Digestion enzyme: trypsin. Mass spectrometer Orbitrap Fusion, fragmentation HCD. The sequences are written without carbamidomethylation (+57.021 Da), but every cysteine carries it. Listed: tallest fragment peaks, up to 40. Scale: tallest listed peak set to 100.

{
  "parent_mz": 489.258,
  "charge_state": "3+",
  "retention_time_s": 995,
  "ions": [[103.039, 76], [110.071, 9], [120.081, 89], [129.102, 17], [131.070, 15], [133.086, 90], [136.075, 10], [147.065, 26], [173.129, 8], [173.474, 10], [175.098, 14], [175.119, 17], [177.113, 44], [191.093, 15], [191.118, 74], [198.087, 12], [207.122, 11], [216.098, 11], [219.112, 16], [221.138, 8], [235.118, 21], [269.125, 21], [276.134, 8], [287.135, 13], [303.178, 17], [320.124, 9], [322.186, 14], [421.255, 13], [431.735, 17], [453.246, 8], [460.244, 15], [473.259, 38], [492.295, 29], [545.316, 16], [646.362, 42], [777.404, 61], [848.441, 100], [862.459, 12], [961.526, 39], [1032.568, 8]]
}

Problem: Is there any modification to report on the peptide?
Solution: Yes, the following: a diglycine remnant of ubiquitin on K11.

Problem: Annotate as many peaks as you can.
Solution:
175.119	y1 +R
303.178	y3 +GA
545.316	y4 +K(+114.04)
646.362	y5 +T
777.404	y6 +M
848.441	y7 +A
961.526	y8 +L
1032.568	y9 +A
219.112	b2 +AF
276.134	b3 +G
191.118	a2
198.087	GGT-H2O internal
216.098	GGT internal
287.135	GGTA internal
120.081	imm. F

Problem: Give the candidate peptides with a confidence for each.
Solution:
1. AFGGTALAMTK(+114.04)GAR (confidence 99%)

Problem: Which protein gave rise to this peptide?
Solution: Apolipoprotein L 7a (Apol7a, B2RT54), residues 345 to 358; it is shared, with other genes numbering 2.

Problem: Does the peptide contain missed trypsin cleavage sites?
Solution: It has none.